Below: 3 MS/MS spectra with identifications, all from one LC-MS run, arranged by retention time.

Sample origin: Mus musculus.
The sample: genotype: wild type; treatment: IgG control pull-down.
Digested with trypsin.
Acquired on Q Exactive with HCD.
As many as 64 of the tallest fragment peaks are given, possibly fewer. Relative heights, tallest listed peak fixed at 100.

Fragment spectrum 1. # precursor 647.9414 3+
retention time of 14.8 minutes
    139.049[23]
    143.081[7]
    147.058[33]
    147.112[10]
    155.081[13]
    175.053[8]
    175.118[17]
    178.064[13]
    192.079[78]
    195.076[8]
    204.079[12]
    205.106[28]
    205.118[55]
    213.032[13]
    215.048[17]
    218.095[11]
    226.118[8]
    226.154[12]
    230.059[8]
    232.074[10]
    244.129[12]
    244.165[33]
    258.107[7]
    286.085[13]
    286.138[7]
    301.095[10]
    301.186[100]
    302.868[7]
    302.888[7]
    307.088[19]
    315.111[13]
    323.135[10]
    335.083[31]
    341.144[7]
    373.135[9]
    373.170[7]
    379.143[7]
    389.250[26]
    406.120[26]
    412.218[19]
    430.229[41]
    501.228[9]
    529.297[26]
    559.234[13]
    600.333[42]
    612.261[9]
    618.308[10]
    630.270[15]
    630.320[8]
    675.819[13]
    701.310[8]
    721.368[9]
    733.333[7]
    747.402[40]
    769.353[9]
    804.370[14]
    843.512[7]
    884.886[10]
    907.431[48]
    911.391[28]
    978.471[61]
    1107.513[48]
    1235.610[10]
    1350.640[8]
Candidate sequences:
#1 C(pam)C(cam)AADDKEAC(cam)FAVEGPK | 0.90
Molecular formula: C79H124N22O29S3 | Matched intensity: 59% | Measured neutral mass: 1940.802 Da | Residues the ladder does not order: C1-C2
Assignments: 143.081 -> internal AA, 147.058 -> a(1), 147.112 -> y(1), 155.081 -> internal GP, 204.079 -> internal C(cam)A-CO, 226.154 -> y(2)-H2O, 232.074 -> internal C(cam)A, 244.129 -> internal DK, 244.165 -> y(2), 258.107 -> internal AAD, 286.138 -> internal VEG, 301.186 -> y(3), 307.088 -> a(2), 335.083 -> b(2), 373.135 -> internal AADD, 373.170 -> internal DKE, 379.143 -> internal AC(cam)F, 406.120 -> b(3), 412.218 -> y(4)-H2O, 430.229 -> y(4), 529.297 -> y(5), 600.333 -> y(6), 618.308 -> y(11)²⁺, 675.819 -> y(12)²⁺, 733.333 -> y(13)²⁺, 747.402 -> y(7), 804.370 -> y(15)²⁺, 907.431 -> y(8), 978.471 -> y(9), 1107.513 -> y(10), 1235.610 -> y(11), 1350.640 -> y(12)

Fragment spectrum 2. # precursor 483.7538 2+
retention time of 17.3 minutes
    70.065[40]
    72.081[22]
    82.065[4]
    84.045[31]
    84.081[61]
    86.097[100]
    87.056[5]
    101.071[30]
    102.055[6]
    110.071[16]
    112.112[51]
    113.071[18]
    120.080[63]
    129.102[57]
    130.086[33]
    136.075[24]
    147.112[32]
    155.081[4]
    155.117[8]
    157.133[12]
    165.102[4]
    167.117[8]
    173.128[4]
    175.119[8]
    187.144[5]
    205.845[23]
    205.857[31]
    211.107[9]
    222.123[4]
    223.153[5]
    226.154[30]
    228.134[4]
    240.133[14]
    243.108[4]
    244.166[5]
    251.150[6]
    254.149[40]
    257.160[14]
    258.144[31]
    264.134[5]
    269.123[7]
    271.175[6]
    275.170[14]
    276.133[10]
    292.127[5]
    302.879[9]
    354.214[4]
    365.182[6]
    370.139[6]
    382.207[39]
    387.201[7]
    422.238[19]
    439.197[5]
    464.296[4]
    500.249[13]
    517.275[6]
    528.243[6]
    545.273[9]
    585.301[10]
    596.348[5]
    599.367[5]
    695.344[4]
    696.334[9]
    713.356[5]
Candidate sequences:
#1 (+26)-LNQYFQK | 0.85
#2 something unlisted | 0.15
Matched intensity: 70% | Measured neutral mass: 965.493 Da | Residues the ladder does not order: L1-N2
Assignments: 84.045 -> imm. Q-NH3, 84.081 -> imm. K-NH3, 86.097 -> imm. L/I, 87.056 -> imm. N, 101.071 -> imm. Q, 112.112 -> a(1), 120.080 -> imm. F, 129.102 -> y(1)-H2O, 130.086 -> y(1)-NH3, 136.075 -> imm. Y, 147.112 -> y(1), 226.154 -> a(2), 243.108 -> internal NQ, 254.149 -> b(2), 257.160 -> y(2)-H2O, 258.144 -> y(2)-NH3, 264.134 -> internal QY-CO, 275.170 -> y(2), 276.133 -> internal FQ, 292.127 -> internal QY, 354.214 -> a(3), 365.182 -> b(3)-NH3, 382.207 -> b(3), 422.238 -> y(3), 439.197 -> internal QYF, 517.275 -> a(4), 528.243 -> b(4)-NH3, 545.273 -> b(4), 585.301 -> y(4), 696.334 -> y(5)-NH3, 713.356 -> y(5)

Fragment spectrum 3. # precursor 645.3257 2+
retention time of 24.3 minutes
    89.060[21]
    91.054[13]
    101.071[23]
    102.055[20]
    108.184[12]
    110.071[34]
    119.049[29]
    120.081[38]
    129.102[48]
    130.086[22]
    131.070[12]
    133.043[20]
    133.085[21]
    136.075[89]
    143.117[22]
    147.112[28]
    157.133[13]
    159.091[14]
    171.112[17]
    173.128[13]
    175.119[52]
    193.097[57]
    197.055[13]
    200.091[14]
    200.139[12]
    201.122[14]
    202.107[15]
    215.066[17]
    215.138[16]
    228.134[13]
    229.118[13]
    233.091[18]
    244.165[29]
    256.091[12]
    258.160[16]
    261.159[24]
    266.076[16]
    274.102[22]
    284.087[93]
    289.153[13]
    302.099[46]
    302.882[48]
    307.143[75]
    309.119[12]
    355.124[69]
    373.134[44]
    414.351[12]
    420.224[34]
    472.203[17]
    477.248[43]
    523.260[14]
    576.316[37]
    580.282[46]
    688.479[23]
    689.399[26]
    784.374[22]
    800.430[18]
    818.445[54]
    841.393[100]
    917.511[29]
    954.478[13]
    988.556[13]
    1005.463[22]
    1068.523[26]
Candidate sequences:
#1 (ac)-DGSAVEIVGLC(cam)K | 0.90
Molecular formula: C54H92N14O20S | Matched intensity: 43% | Measured neutral mass: 1288.637 Da | Residues the ladder does not order: D1-G2
Assignments: 102.055 -> imm. E, 129.102 -> y(1)-H2O, 130.086 -> y(1)-NH3, 133.043 -> imm. C(cam), 147.112 -> y(1), 197.055 -> b(2)-H2O, 215.066 -> b(2), 274.102 -> a(3), 284.087 -> b(3)-H2O, 302.099 -> b(3), 307.143 -> y(2), 355.124 -> b(4)-H2O, 373.134 -> b(4), 420.224 -> y(3), 472.203 -> b(5), 477.248 -> y(4), 576.316 -> y(5), 689.399 -> y(6), 800.430 -> y(7)-H2O, 818.445 -> y(7), 917.511 -> y(8), 988.556 -> y(9)